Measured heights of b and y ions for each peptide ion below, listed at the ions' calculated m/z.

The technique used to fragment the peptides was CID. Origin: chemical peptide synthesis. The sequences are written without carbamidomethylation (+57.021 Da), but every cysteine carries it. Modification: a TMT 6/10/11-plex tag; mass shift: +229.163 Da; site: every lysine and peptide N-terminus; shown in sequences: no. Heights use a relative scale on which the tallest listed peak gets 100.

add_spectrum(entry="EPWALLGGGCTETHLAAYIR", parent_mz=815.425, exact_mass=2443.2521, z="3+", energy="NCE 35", peak_mz=np.array([288.203, 359.213, 422.245, 451.266, 456.266, 472.769, 522.303, 537.291, 587.814, 593.341, 642.345, 667.830, 696.340, 706.425, 713.382, 724.851, 753.362, 826.466, 843.484, 866.446, 869.925, 901.965, 926.467, 939.550, 944.531, 961.985, 996.572, 997.504, 1043.531, 1053.593, 1073.574, 1079.035, 1110.615, 1135.578, 1174.621, 1270.645, 1334.652, 1371.693, 1391.674, 1448.695, 1500.735, 1505.717, 1601.783, 1618.801]), i=np.array([8, 30, 16, 28, 16, 14, 42, 8, 22, 92, 32, 20, 40, 70, 94, 68, 86, 92, 62, 22, 74, 20, 74, 78, 54, 100, 34, 74, 58, 26, 34, 44, 22, 28, 40, 14, 10, 4, 12, 12, 10, 28, 10, 4]), assignment=["y2+", "b1+", "y7++", "y3+", "b2+", "y8++", "y4+", "y9++", "y10++", "y5+", "b3+", "y11++", "y12++", "y6+", "b4+", "y13++", "y14++", "b5+", "y7+", "y16++", "b14++", "y17++", "b15++", "b6+", "y8+", "b16++", "b7+", "b17++", "y19++", "b8+", "y9+", "b18++", "b9+", "b19++", "y10+", "b10+", "y11+", "b11+", "y12+", "y13+", "b12+", "y14+", "b13+", "y15+"])

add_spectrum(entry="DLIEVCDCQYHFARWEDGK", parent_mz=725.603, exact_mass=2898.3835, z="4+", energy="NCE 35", peak_mz=np.array([345.197, 376.276, 432.227, 433.297, 458.281, 458.909, 510.277, 513.263, 545.796, 548.324, 571.365, 609.293, 619.330, 647.635, 677.367, 679.656, 687.859, 700.408, 734.002, 741.682, 769.391, 777.016, 784.696, 799.476, 814.710, 823.038, 831.876, 833.420, 842.046, 852.405, 863.446, 905.411, 913.436, 940.929, 959.507, 970.949, 1018.980, 1019.547, 1050.964, 1074.534, 1100.499, 1234.565, 1362.623, 1525.686]), i=np.array([11, 21, 4, 54, 18, 11, 11, 11, 36, 25, 25, 43, 54, 14, 21, 21, 100, 93, 11, 7, 61, 7, 32, 46, 11, 61, 18, 29, 7, 11, 14, 11, 32, 4, 14, 39, 4, 4, 11, 25, 7, 4, 7, 4]), assignment=["b1+", "y1+", "y5++", "y2+", "b2+", "y9+++", "y6++", "y10+++", "y7++", "y3+", "b3+", "y12+++", "y8++", "y13+++", "y4+", "b14+++", "y9++", "b4+", "y15+++", "b15+++", "y10++", "y16+++", "b16+++", "b5+", "y17+++", "b17+++", "b11++", "y11++", "b18+++", "y18+++", "y5+", "b12++", "y12++", "b13++", "b6+", "y13++", "b14++", "y6+", "y14++", "b7+", "y15++", "b8+", "b9+", "b10+"])

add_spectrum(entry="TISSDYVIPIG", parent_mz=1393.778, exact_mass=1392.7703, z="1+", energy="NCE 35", peak_mz=np.array([531.334, 733.393, 896.456, 995.525, 1108.609, 1205.661, 1318.746]), i=np.array([1, 21, 19, 60, 100, 2, 12]), assignment=["b3+", "b5+", "b6+", "b7+", "b8+", "b9+", "b10+"])

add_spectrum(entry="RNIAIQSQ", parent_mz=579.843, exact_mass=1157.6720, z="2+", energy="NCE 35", peak_mz=np.array([234.108, 342.721, 362.167, 386.271, 399.263, 463.293, 475.251, 500.314, 506.809, 546.288, 613.398, 659.372, 684.435, 773.415, 797.519, 925.578, 1012.610]), i=np.array([11, 15, 15, 9, 20, 64, 10, 15, 100, 32, 6, 1, 17, 2, 38, 33, 12]), assignment=["y2+", "b4++", "y3+", "b1+", "b5++", "b6++", "y4+", "b2+", "b7++", "y5+", "b3+", "y6+", "b4+", "y7+", "b5+", "b6+", "b7+"])

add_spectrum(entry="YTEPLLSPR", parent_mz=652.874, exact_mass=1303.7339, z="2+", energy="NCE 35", peak_mz=np.array([272.172, 341.716, 359.204, 393.234, 472.288, 494.281, 585.372, 623.324, 682.425, 720.377, 811.467, 833.461, 912.515, 946.545, 1033.577, 1130.630]), i=np.array([5, 7, 5, 20, 3, 12, 1, 81, 100, 4, 9, 29, 35, 28, 27, 6]), assignment=["y2+", "y6++", "y3+", "b1+", "y4+", "b2+", "y5+", "b3+", "y6+", "b4+", "y7+", "b5+", "y8+", "b6+", "b7+", "b8+"])

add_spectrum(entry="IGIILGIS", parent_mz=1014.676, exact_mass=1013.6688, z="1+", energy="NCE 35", peak_mz=np.array([343.254, 400.276, 513.360, 626.444, 739.528, 796.549, 909.633]), i=np.array([5, 14, 40, 59, 58, 87, 100]), assignment=["b1+", "b2+", "b3+", "b4+", "b5+", "b6+", "b7+"])